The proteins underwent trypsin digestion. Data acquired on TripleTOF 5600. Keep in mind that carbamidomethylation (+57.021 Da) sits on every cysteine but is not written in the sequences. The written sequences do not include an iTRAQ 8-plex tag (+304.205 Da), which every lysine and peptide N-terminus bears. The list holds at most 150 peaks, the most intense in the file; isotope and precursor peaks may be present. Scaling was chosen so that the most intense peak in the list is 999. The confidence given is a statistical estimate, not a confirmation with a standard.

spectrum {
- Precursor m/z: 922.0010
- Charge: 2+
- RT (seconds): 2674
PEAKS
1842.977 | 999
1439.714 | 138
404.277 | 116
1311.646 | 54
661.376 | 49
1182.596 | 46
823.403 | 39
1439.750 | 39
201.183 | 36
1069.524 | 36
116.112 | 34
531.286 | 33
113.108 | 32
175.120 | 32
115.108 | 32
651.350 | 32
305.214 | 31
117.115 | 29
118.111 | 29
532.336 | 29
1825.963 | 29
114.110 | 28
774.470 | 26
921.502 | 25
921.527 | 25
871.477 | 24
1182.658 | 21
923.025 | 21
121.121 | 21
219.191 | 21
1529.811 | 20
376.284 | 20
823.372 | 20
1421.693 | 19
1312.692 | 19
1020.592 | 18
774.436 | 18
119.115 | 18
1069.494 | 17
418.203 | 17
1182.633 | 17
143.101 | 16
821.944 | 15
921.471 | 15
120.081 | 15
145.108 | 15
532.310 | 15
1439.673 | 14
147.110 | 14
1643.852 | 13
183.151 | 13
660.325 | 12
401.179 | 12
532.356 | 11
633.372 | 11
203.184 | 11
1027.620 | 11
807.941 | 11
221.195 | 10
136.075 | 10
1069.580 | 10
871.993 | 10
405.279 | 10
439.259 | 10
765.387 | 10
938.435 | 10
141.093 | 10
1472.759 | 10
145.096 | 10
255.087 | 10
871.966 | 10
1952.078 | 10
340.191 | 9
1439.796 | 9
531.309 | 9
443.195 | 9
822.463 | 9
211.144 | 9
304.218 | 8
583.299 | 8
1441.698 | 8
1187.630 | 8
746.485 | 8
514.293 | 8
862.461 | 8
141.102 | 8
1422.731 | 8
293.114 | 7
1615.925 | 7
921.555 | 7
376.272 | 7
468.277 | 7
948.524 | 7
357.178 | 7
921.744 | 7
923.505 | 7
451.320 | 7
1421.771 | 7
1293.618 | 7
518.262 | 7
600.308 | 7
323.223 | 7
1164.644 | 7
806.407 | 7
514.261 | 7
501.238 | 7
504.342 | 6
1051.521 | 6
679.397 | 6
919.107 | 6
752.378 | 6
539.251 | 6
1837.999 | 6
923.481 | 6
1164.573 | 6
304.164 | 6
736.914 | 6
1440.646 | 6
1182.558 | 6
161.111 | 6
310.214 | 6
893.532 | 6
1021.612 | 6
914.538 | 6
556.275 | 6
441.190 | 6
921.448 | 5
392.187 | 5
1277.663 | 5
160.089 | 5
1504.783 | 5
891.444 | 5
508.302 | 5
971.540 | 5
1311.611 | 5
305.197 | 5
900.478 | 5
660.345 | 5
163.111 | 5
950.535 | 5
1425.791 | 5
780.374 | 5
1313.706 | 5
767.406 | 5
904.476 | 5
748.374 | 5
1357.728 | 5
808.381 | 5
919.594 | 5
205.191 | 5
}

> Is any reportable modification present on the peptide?
Modifications to report: none.

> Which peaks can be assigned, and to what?
113.11 tag reporter
114.11 tag reporter
115.11 tag reporter
116.11 tag reporter
117.12 tag reporter
118.11 tag reporter
119.12 tag reporter
121.12 tag reporter
136.08 imm Y
175.12 y1+
304.16 y2+
305.21 whole tag
376.28 a1+
401.18 y3-NH3+
404.28 b1+
405.28 b1+ M+1
418.20 y3+
504.34 a2+
514.26 y4-NH3+
531.29 y4+
532.34 b2+
539.25 int FVYE
583.30 y9-NH3++
633.37 a3+
660.33 y5+
661.38 b3+
774.47 b4+
823.40 y6+
1020.59 b6+
1051.52 y8-H2O+
1069.52 y8+
1182.63 y9+
1293.62 y10-H2O+
1311.65 y10+
1312.69 b8+
1313.71 b8+ M+1
1421.69 y11-H2O+
1425.79 b9+
1439.71 y11+
1842.98 p+

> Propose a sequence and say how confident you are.
VQELFVYEINER
Confidence: 99%